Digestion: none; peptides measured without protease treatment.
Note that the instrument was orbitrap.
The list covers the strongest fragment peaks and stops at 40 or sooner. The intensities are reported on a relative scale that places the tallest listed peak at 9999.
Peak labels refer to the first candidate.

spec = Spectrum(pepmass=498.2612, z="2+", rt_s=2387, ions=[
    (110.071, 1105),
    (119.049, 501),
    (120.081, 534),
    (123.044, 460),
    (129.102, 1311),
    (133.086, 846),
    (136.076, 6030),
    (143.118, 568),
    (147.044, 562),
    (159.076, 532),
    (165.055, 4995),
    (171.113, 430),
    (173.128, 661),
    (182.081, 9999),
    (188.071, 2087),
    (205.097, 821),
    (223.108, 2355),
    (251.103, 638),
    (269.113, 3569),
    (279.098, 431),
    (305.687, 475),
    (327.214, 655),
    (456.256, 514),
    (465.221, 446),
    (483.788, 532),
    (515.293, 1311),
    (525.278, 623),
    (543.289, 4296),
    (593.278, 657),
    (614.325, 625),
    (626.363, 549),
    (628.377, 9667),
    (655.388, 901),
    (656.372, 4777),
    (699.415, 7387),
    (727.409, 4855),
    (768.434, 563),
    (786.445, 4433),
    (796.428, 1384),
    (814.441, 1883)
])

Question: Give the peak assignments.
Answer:
y1: 182.081
y2: 269.113
b2: 171.113
b3: 327.214
b4: 456.256
b5: 543.289
b6: 656.372
b7: 727.409
b8: 814.441
y2-18: 251.103
b5-18: 525.278
b8-18: 796.428
a2: 143.118
a5: 515.293
a6: 628.377
a7: 699.415
a8: 786.445
internal AS: 159.076
immonium Y: 136.076

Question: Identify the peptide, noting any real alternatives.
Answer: GLRESIASY 99%

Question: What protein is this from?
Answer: Src-like-adapter (SLA, Q13239), residues 228 to 236.

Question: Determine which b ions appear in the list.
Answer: b2, b3, b4, b5, b6, b7 and b8.

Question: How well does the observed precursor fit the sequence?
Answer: A theoretical m/z of 498.2615 puts the error at -0.5 ppm.